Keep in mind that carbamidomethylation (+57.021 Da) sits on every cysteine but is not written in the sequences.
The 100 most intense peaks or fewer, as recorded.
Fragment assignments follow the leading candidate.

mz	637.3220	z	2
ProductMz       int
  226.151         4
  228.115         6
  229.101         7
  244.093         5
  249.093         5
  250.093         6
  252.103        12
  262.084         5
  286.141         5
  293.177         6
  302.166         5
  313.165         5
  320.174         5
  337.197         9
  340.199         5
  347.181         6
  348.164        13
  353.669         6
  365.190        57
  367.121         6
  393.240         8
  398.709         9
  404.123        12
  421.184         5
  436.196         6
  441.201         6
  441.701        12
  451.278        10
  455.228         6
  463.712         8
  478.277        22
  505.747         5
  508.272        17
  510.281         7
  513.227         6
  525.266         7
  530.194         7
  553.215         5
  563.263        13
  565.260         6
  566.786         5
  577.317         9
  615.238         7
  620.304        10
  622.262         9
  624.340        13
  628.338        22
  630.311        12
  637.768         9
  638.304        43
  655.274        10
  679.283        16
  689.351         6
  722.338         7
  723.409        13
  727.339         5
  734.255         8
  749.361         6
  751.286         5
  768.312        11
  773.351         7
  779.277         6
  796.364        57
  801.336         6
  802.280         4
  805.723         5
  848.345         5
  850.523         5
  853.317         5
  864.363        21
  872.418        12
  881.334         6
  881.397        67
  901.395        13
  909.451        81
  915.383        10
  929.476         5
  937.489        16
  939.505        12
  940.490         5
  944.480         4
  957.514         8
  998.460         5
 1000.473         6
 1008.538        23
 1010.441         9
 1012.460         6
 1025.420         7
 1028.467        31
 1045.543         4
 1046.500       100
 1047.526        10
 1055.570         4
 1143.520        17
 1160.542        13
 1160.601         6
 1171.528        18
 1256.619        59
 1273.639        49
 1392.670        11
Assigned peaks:
- y4, 508.27
- y7, 796.36
- y8, 909.45
- y8^2, 455.23
- y9, 1046.50
- y10, 1160.54
- b3, 365.19
- b4, 478.28
- b6^2, 348.16
- b8, 881.40
- b8^2, 441.20
- b9, 1028.47
- y10-NH3, 1143.52
- b3-H2O, 347.18
- b5-H2O, 620.30
- b8-NH3, 864.36
- b9-H2O, 1010.44
- a3, 337.20
- prec, 1273.64
- internal GAD, 244.09
- internal CGAD, 404.12
Likeliest peptide: LNHLCGADFVK
Estimated confidence: 0.99
Mods: only the fixed ones | Elemental formula: C56H88N16O16S | Monoisotopic mass: 1272.6285 Da | Bonds covered: 8 of 10 | Precursor neutral mass: 1272.629 Da

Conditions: The sample derives from Mus musculus. Proteolysis: trypsin. Recorded on timsTOF Pro. Charge deconvolution was applied to those fragments whose charge was readable.